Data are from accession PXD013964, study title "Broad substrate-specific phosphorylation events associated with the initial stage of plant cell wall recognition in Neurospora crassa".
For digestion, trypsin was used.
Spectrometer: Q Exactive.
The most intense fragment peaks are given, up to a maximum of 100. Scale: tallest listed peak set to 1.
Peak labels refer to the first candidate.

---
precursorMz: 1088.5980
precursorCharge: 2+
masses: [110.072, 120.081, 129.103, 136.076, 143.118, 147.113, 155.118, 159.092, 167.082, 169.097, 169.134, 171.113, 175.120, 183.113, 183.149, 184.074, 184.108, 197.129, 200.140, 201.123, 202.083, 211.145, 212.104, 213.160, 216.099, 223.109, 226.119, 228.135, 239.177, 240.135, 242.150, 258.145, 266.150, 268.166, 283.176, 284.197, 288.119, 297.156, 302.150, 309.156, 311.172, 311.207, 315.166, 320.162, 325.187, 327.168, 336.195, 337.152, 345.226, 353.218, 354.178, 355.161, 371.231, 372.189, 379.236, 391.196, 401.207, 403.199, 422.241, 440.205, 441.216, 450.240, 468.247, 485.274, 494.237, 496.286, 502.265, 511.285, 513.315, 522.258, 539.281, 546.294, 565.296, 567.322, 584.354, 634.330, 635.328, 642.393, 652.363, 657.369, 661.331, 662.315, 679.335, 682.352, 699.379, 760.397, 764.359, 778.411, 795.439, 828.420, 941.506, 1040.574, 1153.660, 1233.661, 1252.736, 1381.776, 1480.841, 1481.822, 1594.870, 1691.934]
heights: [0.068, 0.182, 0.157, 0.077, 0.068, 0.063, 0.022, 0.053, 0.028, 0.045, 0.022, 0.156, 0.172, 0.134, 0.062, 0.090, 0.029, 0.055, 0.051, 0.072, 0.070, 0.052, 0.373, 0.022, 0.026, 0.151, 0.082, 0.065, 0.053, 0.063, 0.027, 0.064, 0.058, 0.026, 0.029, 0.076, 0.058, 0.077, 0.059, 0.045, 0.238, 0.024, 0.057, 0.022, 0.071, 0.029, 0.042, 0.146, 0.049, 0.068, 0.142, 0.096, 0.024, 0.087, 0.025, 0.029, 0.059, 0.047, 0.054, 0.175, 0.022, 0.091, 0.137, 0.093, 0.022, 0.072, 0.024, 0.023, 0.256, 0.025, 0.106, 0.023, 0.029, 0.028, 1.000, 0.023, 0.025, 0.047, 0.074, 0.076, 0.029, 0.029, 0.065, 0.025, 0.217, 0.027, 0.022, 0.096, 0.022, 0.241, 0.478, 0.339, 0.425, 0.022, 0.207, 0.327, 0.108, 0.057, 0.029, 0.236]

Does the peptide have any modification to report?
No, none.

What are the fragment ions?
175.120 y1+ +R | 345.226 y3+ +GI | 513.315 y5+ +PA | 584.354 y6+ +A | 699.379 y7+ +D | 828.420 y8+ +E | 941.506 y9+ +L | 1040.574 y10+ +V | 1153.660 y11+ +L | 1252.736 y12+ +V | 1381.776 y13+ +E | 1480.841 y14+ +V | 1594.870 y15+ +N | 1691.934 y16+ +P | 171.113 b2+ +LG | 284.197 b3+ +L | 371.231 b4+ +S | 485.274 b5+ +N | 795.439 b8+ +PNV | 496.286 y5-NH3+ | 567.322 y6-NH3+ | 682.352 y7-NH3+ | 353.218 b4-H2O+ | 468.247 b5-NH3+ | 565.296 b6-NH3+ | 679.335 b7-NH3+ | 778.411 b8-NH3+ | 143.118 a2+ | 169.097 int. AP | 183.113 int. LS-H2O | 184.074 int. SN-H2O | 184.108 int. NP-CO | 201.123 int. LS | 202.083 int. SN | 212.104 int. NP | 213.160 int. VL | 226.119 int. PAG | 240.135 int. APA | 242.150 int. AGI | 258.145 int. GLS | 297.156 int. APAG | 311.172 int. PNV | 315.166 int. LSN | 355.161 int. DAPA | 372.189 int. GLSN | 539.281 int. PNVEV | 652.363 int. PNVEVL

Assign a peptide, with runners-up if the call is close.
LGLSNPNVEVLVLEDAPAGIR
How sure: 99%

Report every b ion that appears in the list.
b2, b3, b4, b5 and b8.

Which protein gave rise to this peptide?
Glycerol-3-phosphate phosphatase 1 (pdx-3, Q7SCS3), residues 168 to 188.

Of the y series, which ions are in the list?
y1, y3, y5, y6, y7, y8, y9, y10, y11, y12, y13, y14, y15 and y16.

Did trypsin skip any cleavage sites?
No site was missed.